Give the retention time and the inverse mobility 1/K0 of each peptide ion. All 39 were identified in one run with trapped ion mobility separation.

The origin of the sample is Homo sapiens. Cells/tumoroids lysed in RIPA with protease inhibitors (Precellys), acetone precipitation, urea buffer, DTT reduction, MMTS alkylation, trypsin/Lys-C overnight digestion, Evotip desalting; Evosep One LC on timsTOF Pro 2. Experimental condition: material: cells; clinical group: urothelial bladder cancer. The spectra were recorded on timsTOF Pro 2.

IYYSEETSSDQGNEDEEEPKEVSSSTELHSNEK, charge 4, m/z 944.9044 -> 1/K0 1.033, RT 15.0 min
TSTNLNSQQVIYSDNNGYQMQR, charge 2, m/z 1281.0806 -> 1/K0 1.238, RT 21.6 min
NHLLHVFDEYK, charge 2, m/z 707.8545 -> 1/K0 0.975, RT 23.0 min
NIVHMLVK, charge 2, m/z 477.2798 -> 1/K0 0.808, RT 19.9 min
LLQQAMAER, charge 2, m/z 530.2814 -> 1/K0 0.844, RT 14.9 min
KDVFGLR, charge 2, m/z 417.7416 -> 1/K0 0.765, RT 16.5 min
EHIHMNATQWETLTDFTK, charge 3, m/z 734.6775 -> 1/K0 0.868, RT 31.0 min
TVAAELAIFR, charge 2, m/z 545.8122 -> 1/K0 0.876, RT 33.9 min
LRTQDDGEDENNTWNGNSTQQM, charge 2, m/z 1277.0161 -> 1/K0 1.209, RT 16.4 min
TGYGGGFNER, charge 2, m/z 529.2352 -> 1/K0 0.813, RT 11.9 min
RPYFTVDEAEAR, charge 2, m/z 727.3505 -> 1/K0 0.979, RT 18.1 min
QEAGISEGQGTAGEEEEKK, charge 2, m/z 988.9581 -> 1/K0 1.106, RT 7.8 min
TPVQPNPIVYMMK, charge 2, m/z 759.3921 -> 1/K0 0.999, RT 33.8 min
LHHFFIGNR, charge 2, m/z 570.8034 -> 1/K0 0.869, RT 6.7 min
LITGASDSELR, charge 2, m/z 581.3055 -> 1/K0 0.872, RT 15.9 min
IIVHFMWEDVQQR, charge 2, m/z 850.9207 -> 1/K0 1.065, RT 32.8 min
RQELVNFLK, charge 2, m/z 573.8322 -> 1/K0 0.873, RT 25.0 min
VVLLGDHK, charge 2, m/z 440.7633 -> 1/K0 0.796, RT 12.9 min
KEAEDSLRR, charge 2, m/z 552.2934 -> 1/K0 0.821, RT 5.6 min
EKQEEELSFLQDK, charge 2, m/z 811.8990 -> 1/K0 0.995, RT 24.2 min
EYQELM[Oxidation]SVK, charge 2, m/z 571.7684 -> 1/K0 0.875, RT 13.6 min
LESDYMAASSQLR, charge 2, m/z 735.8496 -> 1/K0 0.961, RT 21.5 min
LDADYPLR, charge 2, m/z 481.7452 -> 1/K0 0.788, RT 20.0 min
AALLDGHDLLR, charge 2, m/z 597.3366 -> 1/K0 0.924, RT 26.9 min
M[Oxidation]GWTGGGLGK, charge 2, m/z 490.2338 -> 1/K0 0.788, RT 15.5 min
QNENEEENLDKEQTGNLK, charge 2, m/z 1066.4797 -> 1/K0 1.106, RT 10.9 min
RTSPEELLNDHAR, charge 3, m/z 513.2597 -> 1/K0 0.805, RT 14.3 min
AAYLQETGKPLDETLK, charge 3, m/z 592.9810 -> 1/K0 0.821, RT 21.6 min
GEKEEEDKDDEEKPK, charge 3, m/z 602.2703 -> 1/K0 0.793, RT 4.9 min
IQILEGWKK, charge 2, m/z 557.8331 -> 1/K0 0.869, RT 24.3 min
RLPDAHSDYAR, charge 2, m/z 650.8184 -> 1/K0 0.912, RT 8.2 min
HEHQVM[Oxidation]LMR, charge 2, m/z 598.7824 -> 1/K0 0.907, RT 8.6 min
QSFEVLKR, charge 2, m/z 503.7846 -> 1/K0 0.820, RT 14.4 min
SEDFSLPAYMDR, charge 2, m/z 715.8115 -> 1/K0 0.938, RT 31.3 min
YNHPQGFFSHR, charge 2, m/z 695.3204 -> 1/K0 0.917, RT 12.4 min
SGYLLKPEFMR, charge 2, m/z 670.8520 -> 1/K0 0.977, RT 27.8 min
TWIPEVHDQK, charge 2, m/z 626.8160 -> 1/K0 0.926, RT 18.5 min
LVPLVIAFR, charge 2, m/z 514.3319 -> 1/K0 0.834, RT 38.5 min
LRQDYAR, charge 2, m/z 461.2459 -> 1/K0 0.791, RT 6.3 min